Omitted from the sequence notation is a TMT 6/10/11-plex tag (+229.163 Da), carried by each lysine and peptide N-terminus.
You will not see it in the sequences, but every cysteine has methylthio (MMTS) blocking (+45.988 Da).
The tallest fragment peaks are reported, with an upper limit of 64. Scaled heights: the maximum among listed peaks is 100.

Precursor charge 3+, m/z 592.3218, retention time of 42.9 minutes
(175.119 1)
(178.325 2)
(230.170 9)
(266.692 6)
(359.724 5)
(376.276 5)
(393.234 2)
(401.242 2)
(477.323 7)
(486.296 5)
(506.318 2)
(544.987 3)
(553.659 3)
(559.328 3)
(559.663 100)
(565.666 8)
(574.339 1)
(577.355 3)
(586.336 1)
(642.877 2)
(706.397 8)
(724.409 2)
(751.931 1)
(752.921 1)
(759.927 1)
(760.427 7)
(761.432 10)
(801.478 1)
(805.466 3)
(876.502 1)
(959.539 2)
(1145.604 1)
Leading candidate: YLAEVAT(ph)GEKR
Estimated confidence: secure
Modified residues: phosphorylation on T7
Calculated monoisotopic mass: 1773.9432 Da
Error: +0.2 ppm
Explained intensity: 74%
Taxon: Mus musculus
Order not shown by the fragments: G8-E9
Matched peaks:
m/z 175.12: y(1)
m/z 230.17: cleaved tag
m/z 266.69: y(2)^2
m/z 359.72: y(4)^2
m/z 393.23: b(1)
m/z 401.24: y(5)-98^2
m/z 486.30: y(7)-98^2
m/z 506.32: b(2)
m/z 559.66: p-98^3
m/z 577.36: b(3)
m/z 586.34: y(9)-98^2
m/z 642.88: y(10)-98^2
m/z 706.40: b(4)
m/z 751.93: b(10)-98^2
m/z 801.48: y(5)-98
m/z 805.47: b(5)
m/z 876.50: b(6)
m/z 959.54: b(7)-98
m/z 1145.60: b(9)-98

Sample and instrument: Organism: Mus musculus. The sample: strain: C57BL/6J; material: quadriceps muscle; extract: TiO2 phosphopeptide enrichment (acetyl-lysine flow-through); sex: male; mixed groups: young, aged, aged + Corylin, pooled reference. The proteins had been digested by trypsin. Data were collected on Orbitrap Fusion Lumos.